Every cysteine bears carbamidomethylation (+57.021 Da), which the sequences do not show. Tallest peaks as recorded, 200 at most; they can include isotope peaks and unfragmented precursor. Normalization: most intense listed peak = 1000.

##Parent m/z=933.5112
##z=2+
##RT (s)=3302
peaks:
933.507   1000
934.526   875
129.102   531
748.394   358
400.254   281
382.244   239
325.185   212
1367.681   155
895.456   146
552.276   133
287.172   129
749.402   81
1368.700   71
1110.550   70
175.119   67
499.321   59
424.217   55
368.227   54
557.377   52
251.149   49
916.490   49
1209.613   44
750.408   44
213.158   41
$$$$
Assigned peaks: 424.217 y3, 552.276 y4, 748.394 y6, 895.456 y7, 1110.550 y9, 1209.613 y10, 1367.681 y12, 287.172 b3, 400.254 b4, 499.321 b5, 129.102 y1-H2O, 382.244 b4-H2O, 933.507 p^2, 213.158 internal LV, 325.185 internal PVQ, 749.402 y6 iso1, 750.408 y6 iso2
Peptide matches: {"ASKLVSAVTNFPVQYNK": "99%"}
Calculated mass: 1865.0047 Da
Precursor error: +1.7 ppm
Bonds covered: 9 of 16
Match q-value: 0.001

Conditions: The sample analysed here came from Hyphomicrobium sp. MC8b. Conditions of this sample: strain: MC8b; material: cells; medium: mineral minimal medium; time: exponential phase; genome: PRJEB40967. Digested with trypsin. Mass spectrometer used: Q Exactive HF.